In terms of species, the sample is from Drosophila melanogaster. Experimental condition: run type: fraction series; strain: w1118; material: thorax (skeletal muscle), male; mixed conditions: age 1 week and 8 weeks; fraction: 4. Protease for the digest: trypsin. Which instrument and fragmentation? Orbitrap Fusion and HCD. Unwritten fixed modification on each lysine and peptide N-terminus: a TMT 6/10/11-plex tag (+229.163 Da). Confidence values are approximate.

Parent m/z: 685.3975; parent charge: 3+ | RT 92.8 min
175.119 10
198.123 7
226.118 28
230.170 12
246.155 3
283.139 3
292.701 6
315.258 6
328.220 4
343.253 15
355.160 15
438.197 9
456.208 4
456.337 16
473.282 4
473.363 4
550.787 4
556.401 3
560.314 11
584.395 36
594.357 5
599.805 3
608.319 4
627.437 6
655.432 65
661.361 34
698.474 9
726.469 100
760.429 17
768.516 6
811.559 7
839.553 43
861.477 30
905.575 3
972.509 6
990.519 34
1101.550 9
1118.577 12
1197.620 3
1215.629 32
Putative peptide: ILQAALPQETVTSNIAR
Reliability: confident
Next best: -
Mods: only the fixed ones; Elemental formula: C87[13C]4H157N24[15N]O28; Precursor mass error: -1.3 ppm; Explained intensity: 94%; Cleavages seen: 15 of 16; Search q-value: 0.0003; Protein match: Translation initiation factor eIF2B subunit beta (eIF2Bbeta, O76863); Residues: 60-76; Taxon: Drosophila melanogaster; Measured neutral mass: 2053.171 Da; Residues the ladder does not order: N14-I15
Ions assigned: y1 (175.119) | internal-PQ-CO (198.123) | internal-PQ (226.118) | cleaved tag (230.170) | y2 (246.155) | a1 (315.258) | b1 (343.253) | internal-PQE (355.160) | internal-PQET (456.208) | b2 (456.337) | y4 (473.282) | y10-H2O^2 (550.787) | a3 (556.401) | y5 (560.314) | b3 (584.395) | y11-NH3^2 (599.805) | y11^2 (608.319) | a4 (627.437) | b4 (655.432) | y6 (661.361) | a5 (698.474) | b5 (726.469) | y7 (760.429) | a6 (811.559) | b6 (839.553) | y8 (861.477) | y9-H2O (972.509) | y9 (990.519) | y10-NH3 (1101.550) | y10 (1118.577) | y11-H2O (1197.620) | y11 (1215.629)